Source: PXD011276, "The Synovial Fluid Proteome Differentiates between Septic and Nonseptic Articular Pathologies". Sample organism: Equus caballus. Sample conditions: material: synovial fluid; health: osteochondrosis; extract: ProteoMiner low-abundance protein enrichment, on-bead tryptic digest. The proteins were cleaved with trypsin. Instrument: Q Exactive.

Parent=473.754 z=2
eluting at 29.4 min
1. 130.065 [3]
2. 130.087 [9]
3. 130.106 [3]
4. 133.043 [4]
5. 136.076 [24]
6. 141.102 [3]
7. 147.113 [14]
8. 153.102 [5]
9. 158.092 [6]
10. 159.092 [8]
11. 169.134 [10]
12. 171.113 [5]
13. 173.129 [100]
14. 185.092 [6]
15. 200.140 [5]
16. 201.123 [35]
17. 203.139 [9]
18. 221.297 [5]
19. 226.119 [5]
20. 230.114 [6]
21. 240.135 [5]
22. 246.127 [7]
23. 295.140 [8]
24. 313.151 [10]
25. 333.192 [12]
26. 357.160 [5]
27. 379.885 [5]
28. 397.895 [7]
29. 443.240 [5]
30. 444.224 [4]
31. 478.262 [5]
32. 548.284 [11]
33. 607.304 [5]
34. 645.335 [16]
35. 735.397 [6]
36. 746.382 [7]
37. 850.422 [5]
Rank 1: SLTPSQWK
Confidence: firm
PTMs: none
Bonds covered: 5 of 7
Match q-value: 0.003
Protein match: Immmunoglobulin lambda light chain variable region (IGL, A0A0A1E6M0)
Residues: 204-211
Species: Equus caballus
Cleavage: one end was not made by the enzyme
Order taken from the database: S1-L2, S5-Q6
Ions assigned: 130.087: y1-NH3, 147.113: y1, 159.092: imm. W, 173.129: a2, 185.092: internal PS, 201.123: b2, 295.140: internal PSQ-H2O, 313.151: internal PSQ, 333.192: y2, 443.240: y3-H2O, 444.224: y3-NH3, 548.284: y4, 645.335: y5, 746.382: y6